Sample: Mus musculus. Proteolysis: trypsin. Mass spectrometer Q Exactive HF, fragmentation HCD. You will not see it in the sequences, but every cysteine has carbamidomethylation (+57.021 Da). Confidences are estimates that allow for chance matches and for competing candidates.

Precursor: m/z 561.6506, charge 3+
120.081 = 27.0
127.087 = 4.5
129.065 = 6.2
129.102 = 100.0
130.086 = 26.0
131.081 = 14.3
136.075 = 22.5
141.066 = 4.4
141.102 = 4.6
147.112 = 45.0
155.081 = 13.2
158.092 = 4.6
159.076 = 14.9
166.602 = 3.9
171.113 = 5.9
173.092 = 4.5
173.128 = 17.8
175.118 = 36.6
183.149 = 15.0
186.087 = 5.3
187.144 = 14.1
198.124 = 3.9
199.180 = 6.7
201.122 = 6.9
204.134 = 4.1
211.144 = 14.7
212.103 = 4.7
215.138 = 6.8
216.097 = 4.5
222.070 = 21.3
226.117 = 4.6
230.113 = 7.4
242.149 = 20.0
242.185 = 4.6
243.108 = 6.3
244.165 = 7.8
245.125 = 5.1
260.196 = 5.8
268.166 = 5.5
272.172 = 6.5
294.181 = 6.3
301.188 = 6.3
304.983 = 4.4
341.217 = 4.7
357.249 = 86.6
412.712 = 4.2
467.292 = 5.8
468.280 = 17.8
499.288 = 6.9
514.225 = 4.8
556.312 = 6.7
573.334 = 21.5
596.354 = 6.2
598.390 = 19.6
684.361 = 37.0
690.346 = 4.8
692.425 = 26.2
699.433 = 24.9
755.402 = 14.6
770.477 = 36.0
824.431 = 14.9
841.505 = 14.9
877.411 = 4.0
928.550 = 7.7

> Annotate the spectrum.
y1-H2O (129.10); y1-NH3 (130.09); internal AS-CO (131.08); internal AS-H2O (141.07); y1 (147.11); internal AT-H2O (155.08); internal GQ-CO (158.09); internal AS (159.08); internal AT (173.09); internal PL-CO (183.15); internal GQ (186.09); internal TL-CO (187.14); internal QP-CO (198.12); internal PL (211.14); internal ASA-H2O (212.10); internal TL (215.14); internal QP (226.12); internal ASA (230.11); internal LQ (242.15); b2 (242.19); internal GGQ (243.11); y2 (260.20); y6-H2O++ (341.22); y3 (357.25); b9-H2O++ (412.71); y4-H2O (467.29); y4-NH3 (468.28); b5 (499.29); b6 (556.31); y5 (598.39); b7 (684.36); y6 (699.43); b8 (755.40); y7 (770.48); b9-H2O (824.43); y8 (841.51); y9 (928.55)

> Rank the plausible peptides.
- KLAEGGQASAATLQPLK	0.99

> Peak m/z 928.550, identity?
The signal at m/z 928.550 corresponds to y9, namely the last 9 residues (SAATLQPLK), charge 1+.

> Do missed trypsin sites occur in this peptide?
Cleavage was missed after K1, for a total of 1.

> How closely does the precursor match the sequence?
Theory gives m/z 561.6527; the error is then -3.7 ppm.

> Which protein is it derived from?
Ribonuclease P protein subunit p38 (Rpp38, Q80UU2), residues 241 to 257.